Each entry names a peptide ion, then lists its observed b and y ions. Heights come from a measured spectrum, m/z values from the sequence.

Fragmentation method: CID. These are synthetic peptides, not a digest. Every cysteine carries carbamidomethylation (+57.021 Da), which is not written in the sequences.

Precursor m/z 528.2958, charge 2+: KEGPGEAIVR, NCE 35
798.447 100 (y8)
927.489 65 (y9)
458.309 22 (y4)
741.425 22 (y7)
881.473 13 (b9)
175.119 11 (y1)
469.241 8 (b5)
371.216 7 (y7²⁺)
598.283 7 (b6)
258.145 6 (b2)
644.373 6 (y6)
387.271 5 (y3)
782.404 5 (b8)
274.187 4 (y2)
587.351 4 (y5)
315.166 3 (b3)
464.248 3 (y9²⁺)
399.727 2 (y8²⁺)
669.320 2 (b7)
322.690 1 (y6²⁺)
412.219 1 (b4)
441.240 1 (b9²⁺)

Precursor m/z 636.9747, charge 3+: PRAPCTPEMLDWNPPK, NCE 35
784.853 100 (b13²⁺)
613.797 77 (y10²⁺)
756.367 49 (y6)
520.736 48 (b9²⁺)
683.329 42 (b6)
577.278 41 (b10²⁺)
341.218 39 (y3)
455.261 30 (y4)
869.452 26 (y7)
881.906 18 (b15²⁺)
727.831 16 (b12²⁺)
1000.492 15 (y8)
833.379 14 (b14²⁺)
909.425 14 (b8)
342.168 9 (b6²⁺)
1226.587 9 (y10)
244.166 8 (y2)
500.750 8 (y8²⁺)
1040.465 8 (b9)
582.282 7 (b5)
664.321 7 (y11²⁺)
828.381 7 (y14²⁺)
435.229 6 (y7²⁺)
641.341 5 (y5)
254.161 3 (b2)
390.695 3 (b7²⁺)
744.336 3 (y12²⁺)
792.863 3 (y13²⁺)
1129.535 3 (y9)
325.198 2 (b3)
565.271 2 (y9²⁺)
228.134 1 (y4²⁺)
291.644 1 (b5²⁺)
378.687 1 (y6²⁺)
780.382 1 (b7)

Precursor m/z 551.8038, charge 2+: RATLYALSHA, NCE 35
876.494 100 (b8)
498.267 84 (y5)
507.280 68 (b9²⁺)
789.462 57 (b7)
676.378 20 (b6)
227.114 18 (y2)
314.146 17 (y3)
605.341 10 (b5)
427.230 7 (y4)
438.751 7 (b8²⁺)
473.753 5 (y9²⁺)
395.235 3 (b7²⁺)
442.277 3 (b4)
946.499 3 (y9)
228.146 2 (b2)
329.193 2 (b3)
338.692 2 (b6²⁺)
774.414 2 (y7)
875.462 2 (y8)
387.711 1 (y7²⁺)

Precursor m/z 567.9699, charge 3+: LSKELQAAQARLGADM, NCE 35
776.926 100 (b15²⁺)
719.412 30 (b14²⁺)
861.425 25 (y8)
683.894 19 (b13²⁺)
733.366 19 (y7)
598.841 18 (b11²⁺)
421.243 15 (b8²⁺)
485.272 12 (b9²⁺)
662.329 12 (y6)
506.228 11 (y5)
655.383 11 (b12²⁺)
265.085 10 (y2)
520.790 10 (b10²⁺)
770.441 7 (b7)
431.216 6 (y8²⁺)
699.404 6 (b6)
751.393 6 (y14²⁺)
466.735 5 (y9²⁺)
841.478 5 (b8)
336.122 4 (y3)
385.724 4 (b7²⁺)
393.144 4 (y4)
502.253 4 (y10²⁺)
350.205 3 (b6²⁺)
932.462 3 (y9)
329.218 2 (b3)
458.261 2 (b4)
794.909 2 (y15²⁺)
969.536 2 (b9)
1003.499 2 (y10)
367.187 1 (y7²⁺)

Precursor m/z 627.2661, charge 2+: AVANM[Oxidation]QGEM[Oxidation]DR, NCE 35
542.213 100 (y9²⁺)
506.695 29 (y8²⁺)
751.304 28 (y6)
437.181 16 (y3)
1083.419 16 (y9)
898.339 15 (y7)
449.673 11 (y7²⁺)
566.224 10 (y4)
503.228 9 (b5)
1012.382 9 (y8)
1079.413 9 (b10)
591.748 7 (y10²⁺)
817.351 7 (b8)
290.146 6 (y2)
242.150 2 (b3)
356.193 2 (b4)
623.245 2 (y5)
631.287 2 (b6)
688.308 1 (b7)

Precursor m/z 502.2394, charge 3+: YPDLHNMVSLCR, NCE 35
671.324 100 (y11²⁺)
535.266 81 (y4)
448.234 49 (y3)
634.334 33 (y5)
436.192 27 (b7²⁺)
622.797 27 (y10²⁺)
485.726 24 (b8²⁺)
565.284 13 (y9²⁺)
370.672 10 (b6²⁺)
626.293 7 (b5)
871.377 6 (b7)
335.150 5 (y2)
376.150 4 (b3)
765.375 4 (y6)
879.418 4 (y7)
261.123 3 (b2)
268.136 3 (y4²⁺)
440.212 3 (y7²⁺)
508.742 3 (y8²⁺)
529.242 3 (b9²⁺)
740.336 3 (b6)
313.650 2 (b5²⁺)
317.671 2 (y5²⁺)
585.784 2 (b10²⁺)
383.191 1 (y6²⁺)
970.445 1 (b8)

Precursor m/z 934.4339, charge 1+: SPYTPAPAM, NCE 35
486.238 100 (y5)
617.293 64 (b6)
318.148 43 (y3)
785.383 23 (b8)
587.286 22 (y6)
449.203 16 (b4)
750.349 6 (y7)
389.185 3 (y4)
847.402 3 (y8)
348.155 2 (b3)
546.256 2 (b5)
714.346 2 (b7)

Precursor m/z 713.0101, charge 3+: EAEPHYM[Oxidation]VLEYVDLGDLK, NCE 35
660.356 100 (y6)
922.488 90 (y8)
759.425 79 (y7)
1051.531 68 (y9)
689.803 61 (b11²⁺)
608.271 36 (b10²⁺)
432.245 35 (y4)
739.337 32 (b12²⁺)
904.450 31 (y15²⁺)
543.750 29 (b9²⁺)
545.329 28 (y5)
968.972 28 (y16²⁺)
853.393 24 (b14²⁺)
881.903 21 (b15²⁺)
461.748 18 (y8²⁺)
995.959 18 (b17²⁺)
1086.492 17 (b9)
526.269 15 (y9²⁺)
375.224 12 (y3)
582.811 12 (y10²⁺)
632.345 12 (y11²⁺)
796.851 12 (b13²⁺)
973.408 12 (b8)
330.130 11 (b3)
787.395 11 (y13²⁺)
939.417 11 (b16²⁺)
260.197 10 (y2)
564.241 8 (b5)
874.340 8 (b7)
1164.615 8 (y10)
427.182 7 (b4)
487.208 7 (b8²⁺)
705.863 7 (y12²⁺)
1215.535 6 (b10)
380.216 4 (y7²⁺)
1004.490 4 (y17²⁺)
330.682 3 (y6²⁺)
437.674 3 (b7²⁺)
727.305 3 (b6)
855.924 3 (y14²⁺)
282.624 1 (b5²⁺)
364.156 1 (b6²⁺)
1378.598 1 (b11)

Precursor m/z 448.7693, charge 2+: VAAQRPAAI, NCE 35
726.426 100 (y7)
383.222 77 (b8²⁺)
363.716 40 (y7²⁺)
371.229 38 (y4)
527.330 35 (y5)
526.310 34 (b5)
171.113 29 (b2)
655.389 29 (y6)
765.437 24 (b8)
797.463 15 (y8)
370.208 12 (b4)
399.235 12 (y8²⁺)
694.399 12 (b7)
242.150 9 (b3)
347.703 7 (b7²⁺)
203.139 6 (y2)
132.102 4 (y1)
328.198 2 (y6²⁺)
623.362 1 (b6)

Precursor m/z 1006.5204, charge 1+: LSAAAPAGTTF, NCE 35
593.293 100 (y6)
664.330 20 (y7)
841.441 10 (b10)
740.394 8 (b9)
806.404 5 (y9)
582.325 4 (b7)
735.367 4 (y8)
639.346 3 (b8)
511.287 2 (b6)

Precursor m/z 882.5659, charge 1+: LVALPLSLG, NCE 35
807.534 100 (b8)
486.292 75 (y5)
694.450 52 (b7)
599.376 18 (y6)
607.418 14 (b6)
670.413 8 (y7)
769.482 4 (y8)
494.334 3 (b5)
397.281 2 (b4)
284.197 1 (b3)

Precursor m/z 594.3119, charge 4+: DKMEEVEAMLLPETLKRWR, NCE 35
543.314 100 (y8²⁺)
721.919 67 (y11²⁺)
656.398 65 (y10²⁺)
757.437 62 (y12²⁺)
599.856 29 (y9²⁺)
821.958 25 (y13²⁺)
932.403 21 (b8)
466.705 20 (b8²⁺)
481.615 18 (y11³⁺)
758.478 17 (y5)
732.323 16 (b6)
645.394 14 (y4)
861.366 14 (b7)
633.255 13 (b5)
1063.443 11 (b9)
362.545 10 (y8³⁺)
532.225 10 (b9²⁺)
711.039 10 (y17³⁺)
431.187 9 (b7²⁺)
494.788 8 (y7²⁺)
505.294 8 (y12³⁺)
437.935 6 (y10³⁺)
548.308 6 (y13³⁺)
581.331 6 (y14³⁺)
1176.527 6 (b10)
400.240 5 (y9³⁺)
504.212 5 (b4)
734.043 4 (b18³⁺)
366.665 3 (b6²⁺)
430.267 3 (y6²⁺)
624.345 3 (y15³⁺)
244.129 2 (b2)
936.014 2 (y15²⁺)
375.170 1 (b3)
517.299 1 (y3)
619.983 1 (b16³⁺)
667.359 1 (y16³⁺)
672.016 1 (b17³⁺)
753.738 1 (y18³⁺)
865.423 1 (b15²⁺)
871.493 1 (y14²⁺)